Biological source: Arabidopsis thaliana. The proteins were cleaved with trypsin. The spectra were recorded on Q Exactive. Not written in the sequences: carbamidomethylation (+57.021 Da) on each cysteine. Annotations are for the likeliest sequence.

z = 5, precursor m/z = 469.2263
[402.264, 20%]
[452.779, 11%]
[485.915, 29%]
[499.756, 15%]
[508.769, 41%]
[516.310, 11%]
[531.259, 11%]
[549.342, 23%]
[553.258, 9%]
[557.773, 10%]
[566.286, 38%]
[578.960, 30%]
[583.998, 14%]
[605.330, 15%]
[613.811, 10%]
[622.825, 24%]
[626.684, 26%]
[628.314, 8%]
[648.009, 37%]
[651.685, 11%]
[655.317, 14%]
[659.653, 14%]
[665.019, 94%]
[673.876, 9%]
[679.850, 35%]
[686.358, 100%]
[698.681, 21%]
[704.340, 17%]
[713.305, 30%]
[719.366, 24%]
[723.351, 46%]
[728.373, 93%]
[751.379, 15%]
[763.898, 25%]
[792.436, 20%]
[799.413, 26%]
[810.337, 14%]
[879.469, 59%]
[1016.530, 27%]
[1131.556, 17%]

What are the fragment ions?
* 549.342 = y4
* 792.436 = y6
* 879.469 = y7
* 1016.530 = y8
* 508.769 = y8 2+
* 1131.556 = y9
* 566.286 = y9 2+
* 622.825 = y10 2+
* 679.850 = y11 2+
* 728.373 = y12 2+
* 485.915 = y12 3+
* 763.898 = y13 2+
* 799.413 = y14 2+
* 578.960 = y15 3+
* 704.340 = y18 3+
* 723.351 = y19 3+
* 499.756 = y8-H2O 2+
* 557.773 = y9-NH3 2+
* 613.811 = y10-H2O 2+
* 719.366 = y12-H2O 2+

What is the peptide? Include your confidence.
SSGDNFHAAPNIDHSQDFVRK
Probability correct: 99%

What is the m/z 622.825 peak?
m/z 622.825, ion y10 2+, the last 10 residues (IDHSQDFVRK), charge 2+.

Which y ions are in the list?
y4, y6, y7, y8, y9, y10, y11, y12, y13, y14, y15, y18 and y19.